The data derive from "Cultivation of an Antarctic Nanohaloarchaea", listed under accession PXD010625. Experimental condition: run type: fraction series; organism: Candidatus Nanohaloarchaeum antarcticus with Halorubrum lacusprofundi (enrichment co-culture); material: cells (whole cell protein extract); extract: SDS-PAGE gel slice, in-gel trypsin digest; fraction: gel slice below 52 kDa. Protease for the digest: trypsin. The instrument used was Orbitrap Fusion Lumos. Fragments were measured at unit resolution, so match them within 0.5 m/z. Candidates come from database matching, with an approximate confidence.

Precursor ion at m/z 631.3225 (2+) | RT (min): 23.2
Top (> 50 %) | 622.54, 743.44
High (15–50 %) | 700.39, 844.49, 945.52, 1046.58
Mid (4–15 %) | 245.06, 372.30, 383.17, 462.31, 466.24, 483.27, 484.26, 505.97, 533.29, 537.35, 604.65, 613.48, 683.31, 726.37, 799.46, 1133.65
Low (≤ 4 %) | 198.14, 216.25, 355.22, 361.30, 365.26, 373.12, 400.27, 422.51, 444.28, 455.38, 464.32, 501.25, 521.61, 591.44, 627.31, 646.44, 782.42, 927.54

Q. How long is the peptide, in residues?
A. 12 amino acid residues.

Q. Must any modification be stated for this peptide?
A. No.

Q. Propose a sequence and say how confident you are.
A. QSTTTPIATGER
Conf.: 99%

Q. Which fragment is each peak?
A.
198.14	b2-H2O
216.25	b2
361.30	y3
372.30	y7^2+
400.27	b4-H2O
444.28	y4-H2O
462.31	y4
464.32	y9-H2O^2+
501.25	b5-H2O
533.29	y5
622.54	precursor-H2O^2+
646.44	y6
726.37	y7-NH3
743.44	y7
782.42	b8-H2O
844.49	y8
927.54	y9-H2O
945.52	y9
1046.58	y10
1133.65	y11